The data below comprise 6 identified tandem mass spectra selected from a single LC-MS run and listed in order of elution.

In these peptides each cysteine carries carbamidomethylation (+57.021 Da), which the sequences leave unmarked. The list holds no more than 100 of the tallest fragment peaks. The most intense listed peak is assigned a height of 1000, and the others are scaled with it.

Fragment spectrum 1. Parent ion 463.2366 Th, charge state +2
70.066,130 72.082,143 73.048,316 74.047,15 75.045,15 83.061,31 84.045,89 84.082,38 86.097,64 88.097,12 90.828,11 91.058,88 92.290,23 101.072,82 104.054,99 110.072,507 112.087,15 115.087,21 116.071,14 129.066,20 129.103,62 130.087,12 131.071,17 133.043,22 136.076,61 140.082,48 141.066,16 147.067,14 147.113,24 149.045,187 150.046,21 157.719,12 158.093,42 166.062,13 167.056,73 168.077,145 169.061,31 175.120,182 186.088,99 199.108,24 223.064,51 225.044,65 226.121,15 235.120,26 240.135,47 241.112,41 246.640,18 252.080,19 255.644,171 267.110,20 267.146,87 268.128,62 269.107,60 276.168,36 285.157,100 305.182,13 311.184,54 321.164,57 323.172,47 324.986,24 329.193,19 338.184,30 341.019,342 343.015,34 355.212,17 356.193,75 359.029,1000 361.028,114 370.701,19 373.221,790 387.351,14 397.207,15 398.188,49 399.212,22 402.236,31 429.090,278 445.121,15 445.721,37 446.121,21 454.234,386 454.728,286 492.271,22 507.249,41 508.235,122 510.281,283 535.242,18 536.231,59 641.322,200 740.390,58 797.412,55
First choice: QGVMHPTR (prob. 99%)
Elemental formula: C38H64N14O11S | Intensity explained: 55% | Protein: 40S ribosomal protein S6 (FUG_LOCUS541992, A0A4U9F5B6)
Explained peaks: 70.066 P immonium | 72.082 V immonium | 84.045 Q-NH3 immonium | 101.072 a1+ | 104.054 M immonium | 110.072 H immonium | 112.087 R-NH3 immonium | 158.093 a2+ | 168.077 b2-H2O+ | 169.061 b2-NH3+ | 175.120 y1+ | 186.088 b2+ | 199.108 internal-PT | 235.120 internal-HP | 241.112 internal-MH-CO | 246.640 y4-H2O++ | 255.644 y4++ | 267.146 b3-H2O+ | 268.128 b3-NH3+ | 269.107 internal-MH | 276.168 y2+ | 285.157 b3+ | 321.164 y5++ | 355.212 y3-H2O+ | 356.193 y3-NH3+ | 370.701 y6++ | 373.221 y3+ | 398.188 b4-H2O+ | 399.212 y7++ | 454.234 prec-H2O++ | 454.728 prec-NH3++ | 492.271 y4-H2O+ | 510.281 y4+ | 535.242 b5-H2O+ | 536.231 b5-NH3+ | 641.322 y5+ | 740.390 y6+ | 797.412 y7+

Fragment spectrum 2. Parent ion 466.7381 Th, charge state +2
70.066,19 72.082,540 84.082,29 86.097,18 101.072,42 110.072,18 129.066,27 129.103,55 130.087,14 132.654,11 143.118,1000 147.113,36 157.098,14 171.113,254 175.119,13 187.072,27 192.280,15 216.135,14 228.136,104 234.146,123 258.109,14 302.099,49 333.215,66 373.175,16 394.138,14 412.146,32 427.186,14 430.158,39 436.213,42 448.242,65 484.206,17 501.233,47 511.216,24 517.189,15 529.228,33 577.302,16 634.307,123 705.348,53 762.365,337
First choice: AVGAGEDVSK (prob. 99%)
Elemental formula: C38H65N11O16 | Intensity explained: 89%
Explained peaks: 72.082 V immonium | 84.082 K-NH3 immonium | 101.072 internal-GA-CO | 129.066 internal-GA | 129.103 y1-H2O+ | 130.087 y1-NH3+ | 143.118 a2+ | 147.113 y1+ | 157.098 internal-VG | 171.113 b2+ | 187.072 internal-GE | 216.135 y2-H2O+ | 228.136 b3+ | 234.146 y2+ | 258.109 internal-AGE | 302.099 internal-GED | 333.215 y3+ | 373.175 y8-NH3++ | 448.242 y4+ | 634.307 y6+ | 705.348 y7+ | 762.365 y8+

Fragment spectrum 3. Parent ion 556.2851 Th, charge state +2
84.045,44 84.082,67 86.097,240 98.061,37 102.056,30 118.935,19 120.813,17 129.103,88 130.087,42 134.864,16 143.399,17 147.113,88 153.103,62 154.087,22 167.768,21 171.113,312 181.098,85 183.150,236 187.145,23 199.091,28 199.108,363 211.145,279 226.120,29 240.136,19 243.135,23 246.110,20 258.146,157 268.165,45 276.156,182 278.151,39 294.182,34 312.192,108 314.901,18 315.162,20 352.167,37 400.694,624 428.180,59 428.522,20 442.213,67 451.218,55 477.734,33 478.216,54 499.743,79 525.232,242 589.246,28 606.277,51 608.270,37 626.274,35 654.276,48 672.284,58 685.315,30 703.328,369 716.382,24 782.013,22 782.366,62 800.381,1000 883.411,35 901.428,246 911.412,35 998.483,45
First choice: LPTPPQSDEK (prob. 99%)
Elemental formula: C48H78N12O18 | Intensity explained: 89% | Protein: Uncharacterized protein (FUG_LOCUS580666, A0A2H3GAS5)
Explained peaks: 84.045 E-H2O immonium | 84.082 K-NH3 immonium | 86.097 L/I immonium | 102.056 E immonium | 129.103 y1-H2O+ | 130.087 y1-NH3+ | 147.113 y1+ | 171.113 internal-PT-CO | 181.098 internal-PT-H2O | 183.150 a2+ | 199.108 internal-PT | 211.145 b2+ | 226.120 internal-PQ | 258.146 y2-H2O+ | 276.156 y2+ | 294.182 b3-H2O+ | 312.192 b3+ | 352.167 y6++ | 400.694 y7++ | 428.180 internal-PQSD | 442.213 y8-H2O++ | 451.218 y8++ | 478.216 y4+ | 499.743 y9++ | 525.232 internal-PPQSD | 589.246 y5-NH3+ | 606.277 y5+ | 654.276 internal-PPQSDE | 685.315 y6-H2O+ | 703.328 y6+ | 782.366 y7-H2O+ | 800.381 y7+ | 883.411 y8-H2O+ | 901.428 y8+ | 998.483 y9+

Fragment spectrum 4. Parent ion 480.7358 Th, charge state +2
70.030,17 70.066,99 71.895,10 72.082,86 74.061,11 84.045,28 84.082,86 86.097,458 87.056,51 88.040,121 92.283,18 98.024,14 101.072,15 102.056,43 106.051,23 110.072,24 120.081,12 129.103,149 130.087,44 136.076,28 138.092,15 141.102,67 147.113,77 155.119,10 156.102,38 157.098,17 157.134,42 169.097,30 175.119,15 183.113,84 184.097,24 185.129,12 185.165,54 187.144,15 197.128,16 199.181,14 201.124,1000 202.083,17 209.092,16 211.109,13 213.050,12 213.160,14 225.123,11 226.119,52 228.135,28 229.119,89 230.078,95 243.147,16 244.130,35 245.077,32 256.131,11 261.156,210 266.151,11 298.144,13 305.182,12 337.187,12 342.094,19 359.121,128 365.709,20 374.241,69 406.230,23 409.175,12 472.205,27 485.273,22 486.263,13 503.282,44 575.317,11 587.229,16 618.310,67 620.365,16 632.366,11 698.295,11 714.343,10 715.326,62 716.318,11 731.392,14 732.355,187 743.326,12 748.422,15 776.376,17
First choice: DLNDEINK (prob. 99%)
Elemental formula: C39H65N11O17 | Intensity explained: 73% | Protein: Pre-mRNA-splicing factor ISY1 (FUG_LOCUS431532, A0A4E9EEZ0)
Explained peaks: 84.045 E-H2O immonium | 84.082 K-NH3 immonium | 86.097 L/I immonium | 87.056 N immonium | 88.040 a1+ | 102.056 E immonium | 129.103 y1-H2O+ | 130.087 y1-NH3+ | 147.113 y1+ | 201.124 a2+ | 202.083 internal-ND-CO | 211.109 b2-H2O+ | 228.135 internal-LN | 229.119 b2+ | 230.078 internal-ND | 243.147 y2-H2O+ | 244.130 y2-NH3+ | 245.077 internal-DE | 261.156 y2+ | 359.121 internal-NDE | 374.241 y3+ | 472.205 internal-LNDE | 485.273 y4-H2O+ | 503.282 y4+ | 587.229 b5+ | 618.310 y5+ | 714.343 y6-H2O+ | 715.326 y6-NH3+ | 732.355 y6+

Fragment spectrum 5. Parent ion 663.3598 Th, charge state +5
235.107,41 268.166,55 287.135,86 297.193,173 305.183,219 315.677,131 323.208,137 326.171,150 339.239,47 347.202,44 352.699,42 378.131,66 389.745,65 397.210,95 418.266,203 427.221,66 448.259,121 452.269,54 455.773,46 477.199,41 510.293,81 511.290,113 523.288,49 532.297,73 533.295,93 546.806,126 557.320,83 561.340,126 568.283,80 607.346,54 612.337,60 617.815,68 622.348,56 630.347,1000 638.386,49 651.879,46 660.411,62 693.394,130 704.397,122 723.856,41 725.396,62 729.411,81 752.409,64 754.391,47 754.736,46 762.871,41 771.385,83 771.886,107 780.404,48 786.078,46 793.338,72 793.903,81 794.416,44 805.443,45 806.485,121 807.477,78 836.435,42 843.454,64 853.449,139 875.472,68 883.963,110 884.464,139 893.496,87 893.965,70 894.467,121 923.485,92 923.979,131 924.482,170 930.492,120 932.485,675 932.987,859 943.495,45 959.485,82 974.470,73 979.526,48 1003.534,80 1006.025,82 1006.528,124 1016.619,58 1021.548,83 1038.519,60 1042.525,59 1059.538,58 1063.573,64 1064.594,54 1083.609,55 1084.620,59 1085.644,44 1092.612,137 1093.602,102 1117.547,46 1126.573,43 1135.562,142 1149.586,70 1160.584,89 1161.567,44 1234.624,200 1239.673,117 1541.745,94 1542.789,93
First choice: PLPAKPLDAISQAFPPKPHFTESNVPDLTGK (prob. 99%)
Elemental formula: C153H238N38O44 | Intensity explained: 57% | Protein: Oxidoreductase (FUG_LOCUS18660, A0A2H3GMG6)
Explained peaks: 287.135 internal-SQA | 297.193 internal-PAK | 305.183 y3+ | 315.677 y6++ | 323.208 internal-PPK | 326.171 internal-PLD | 339.239 internal-KPL | 397.210 internal-PLDA | 418.266 y4+ | 427.221 internal-PDLT | 452.269 b9++ | 510.293 internal-PLDAI | 533.295 y5+ | 557.320 internal-PPKPH | 607.346 b12-H2O++ | 612.337 y6-H2O+ | 630.347 y6+ | 651.879 b13++ | 729.411 y7+ | 762.871 y14-NH3++ | 771.385 y14++ | 771.886 y14++ M+1 | 843.454 y8+ | 883.963 y16++ | 884.464 y16++ M+1 | 923.485 y17-H2O++ | 923.979 y17-NH3++ | 924.482 y17-NH3++ M+1 | 930.492 y9+ | 932.485 y17++ | 932.987 y17++ M+1 | 1003.534 b28+++ | 1006.025 y18++ | 1006.528 y18++ M+1 | 1016.619 b10+ | 1059.538 y10+ | 1085.644 b11-H2O+ | 1160.584 y11+ | 1541.745 y14+

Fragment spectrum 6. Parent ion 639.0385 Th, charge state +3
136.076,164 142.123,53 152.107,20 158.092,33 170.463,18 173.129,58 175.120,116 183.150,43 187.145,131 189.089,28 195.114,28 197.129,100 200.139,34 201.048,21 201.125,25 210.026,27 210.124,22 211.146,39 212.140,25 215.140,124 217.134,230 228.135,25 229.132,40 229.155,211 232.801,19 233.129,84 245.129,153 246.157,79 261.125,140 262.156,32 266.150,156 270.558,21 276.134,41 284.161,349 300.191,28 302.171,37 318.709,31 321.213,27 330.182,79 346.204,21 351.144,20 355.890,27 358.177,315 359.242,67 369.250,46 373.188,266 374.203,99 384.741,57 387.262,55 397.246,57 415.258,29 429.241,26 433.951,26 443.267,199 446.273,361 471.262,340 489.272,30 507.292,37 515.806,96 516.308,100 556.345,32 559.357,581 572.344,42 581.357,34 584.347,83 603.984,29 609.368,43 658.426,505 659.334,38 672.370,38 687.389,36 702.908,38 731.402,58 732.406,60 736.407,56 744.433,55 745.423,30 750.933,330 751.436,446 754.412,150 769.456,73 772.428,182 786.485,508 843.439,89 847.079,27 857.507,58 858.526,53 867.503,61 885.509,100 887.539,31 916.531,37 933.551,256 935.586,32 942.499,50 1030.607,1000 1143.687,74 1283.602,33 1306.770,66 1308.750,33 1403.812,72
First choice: ITSLPPYLPFQVISLAR (prob. 99%)
Elemental formula: C92H147N21O23 | Intensity explained: 79% | Protein: J domain-containing protein (FUG_LOCUS35116, A0A2H3G0V8)
Explained peaks: 136.076 Y immonium | 158.092 y1-NH3+ | 173.129 internal-SL-CO | 175.120 y1+ | 183.150 internal-LP-CO | 187.145 a2+ | 189.089 internal-TS | 195.114 internal-PP | 197.129 b2-H2O+ | 200.139 internal-QV-CO | 201.125 internal-SL | 211.146 internal-LP | 215.140 b2+ | 217.134 internal-PF-CO | 228.135 internal-QV | 229.132 y2-NH3+ | 233.129 internal-PY-CO | 245.129 internal-PF | 246.157 y2+ | 261.125 internal-PY | 276.134 internal-FQ | 284.161 b3-H2O+ | 300.191 internal-VIS | 302.171 b3+ | 358.177 internal-PPY | 359.242 y3+ | 373.188 internal-PFQ | 384.741 y7-H2O++ | 387.262 a4+ | 397.246 b4-H2O+ | 415.258 b4+ | 446.273 y4+ | 471.262 internal-LPPY | 507.292 y9-NH3++ | 515.806 y9++ | 516.308 y9++ M+1 | 559.357 y5+ | 572.344 y10++ | 609.368 b6+ | 658.426 y6+ | 672.370 internal-PFQVIS | 744.433 a7+ | 750.933 y13++ | 751.436 y13++ M+1 | 754.412 b7-H2O+ | 769.456 y7-NH3+ | 772.428 b7+ | 786.485 y7+ | 867.503 b8-H2O+ | 885.509 b8+ | 916.531 y8-NH3+ | 933.551 y8+ | 1030.607 y9+ | 1143.687 y10+ | 1403.812 y12+

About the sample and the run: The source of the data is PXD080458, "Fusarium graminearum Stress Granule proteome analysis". Sample from Fusarium graminearum. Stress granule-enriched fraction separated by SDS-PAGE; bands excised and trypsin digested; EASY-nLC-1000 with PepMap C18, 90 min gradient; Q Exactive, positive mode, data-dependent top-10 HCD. The enzyme used for digestion was trypsin. Mass spectrometer: Q Exactive.